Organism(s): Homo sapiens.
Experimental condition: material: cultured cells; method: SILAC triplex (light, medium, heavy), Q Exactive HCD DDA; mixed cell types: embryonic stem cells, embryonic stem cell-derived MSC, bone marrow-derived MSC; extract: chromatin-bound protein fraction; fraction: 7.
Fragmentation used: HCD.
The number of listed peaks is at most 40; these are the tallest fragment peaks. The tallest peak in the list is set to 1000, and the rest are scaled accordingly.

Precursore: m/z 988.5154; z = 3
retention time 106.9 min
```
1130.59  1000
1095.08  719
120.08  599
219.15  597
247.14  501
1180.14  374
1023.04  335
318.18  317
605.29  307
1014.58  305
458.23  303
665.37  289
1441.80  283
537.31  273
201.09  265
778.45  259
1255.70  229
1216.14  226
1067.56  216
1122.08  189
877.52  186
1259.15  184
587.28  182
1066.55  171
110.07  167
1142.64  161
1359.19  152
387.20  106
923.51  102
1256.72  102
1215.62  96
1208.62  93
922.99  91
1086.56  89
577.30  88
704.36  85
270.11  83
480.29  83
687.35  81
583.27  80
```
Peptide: FVAESAVAGSAEANAFSVLQHVLGAGPHVK (prob. 0.99)
Formula: C133H207N37O40
Calculated mass: 2962.5301 Da
Precursor error: -1.9 ppm
Share of listed intensity explained: 79%
Species: Homo sapiens
Measured neutral mass: 2962.524 Da
Residues whose order the peaks leave open: F1-V2, S5-A6, A11-L19, G24-A25, P27-K30
Ion assignments:
```
1130.59  1000 = y23++
1095.08  719 = y22++
120.08  599 = imm. F
219.15  597 = a2+
247.14  501 = b2+
1180.14  374 = y24++
1023.04  335 = y20++
318.18  317 = b3+
605.29  307 = b6+
1014.58  305 = y10+
458.23  303 = unassigned
665.37  289 = y7+
1441.80  283 = unassigned
537.31  273 = y5+
201.09  265 = int. AE
778.45  259 = y8+
1255.70  229 = unassigned
1216.14  226 = unassigned
1067.56  216 = unassigned
1122.08  189 = y23-NH3++
877.52  186 = y9+
1259.15  184 = y26++
587.28  182 = b6-H2O+
1066.55  171 = y21++
110.07  167 = imm. H
1142.64  161 = y11+
1359.19  152 = y28++
387.20  106 = unassigned
923.51  102 = unassigned
1256.72  102 = unassigned
1215.62  96 = unassigned
1208.62  93 = unassigned
922.99  91 = unassigned
1086.56  89 = y22-NH3++
577.30  88 = a6+
704.36  85 = b7+
270.11  83 = unassigned
480.29  83 = y4+
687.35  81 = unassigned
583.27  80 = unassigned
```